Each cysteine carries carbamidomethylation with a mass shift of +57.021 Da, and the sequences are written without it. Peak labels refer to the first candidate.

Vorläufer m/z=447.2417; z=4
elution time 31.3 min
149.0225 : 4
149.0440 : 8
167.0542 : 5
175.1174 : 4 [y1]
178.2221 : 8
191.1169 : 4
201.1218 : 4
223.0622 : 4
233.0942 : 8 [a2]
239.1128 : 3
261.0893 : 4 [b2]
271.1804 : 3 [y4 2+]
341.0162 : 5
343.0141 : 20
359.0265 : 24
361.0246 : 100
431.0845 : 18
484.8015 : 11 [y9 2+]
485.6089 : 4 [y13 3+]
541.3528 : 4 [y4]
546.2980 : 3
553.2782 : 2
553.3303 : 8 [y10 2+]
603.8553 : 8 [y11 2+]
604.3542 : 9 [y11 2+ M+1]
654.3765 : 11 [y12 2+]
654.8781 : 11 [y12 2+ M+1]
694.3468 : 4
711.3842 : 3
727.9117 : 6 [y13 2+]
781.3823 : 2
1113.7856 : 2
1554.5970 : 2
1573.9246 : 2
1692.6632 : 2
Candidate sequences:
* MEAFTTHTGIGVPLRR, probability 0.99
PTMs: none
Formula: C78H128N24O22S
Monoisotopic mass: 1784.9356 Da
Precursor error: +1.2 ppm
Explained intensity: 29%
Cleavages seen: 8 of 15

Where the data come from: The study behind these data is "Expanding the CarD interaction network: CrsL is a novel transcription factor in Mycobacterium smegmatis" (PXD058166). The origin of the sample is Mycolicibacterium smegmatis. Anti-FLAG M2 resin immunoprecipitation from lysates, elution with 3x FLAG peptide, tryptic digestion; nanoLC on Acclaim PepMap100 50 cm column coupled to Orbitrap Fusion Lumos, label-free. Sample details: material: cells; genotype: ApeB-FLAG; treatment: anhydrotetracycline induction; dose: 10 ng/mL anhydrotetracycline; time: stationary phase (24 h); medium: Middlebrook 7H9 with 0.2% glycerol and 0.05% Tween 80; extract: anti-FLAG immunoprecipitation eluate. Protein digestion was performed with trypsin. Instrument: Orbitrap Fusion Lumos (fragmentation by HCD).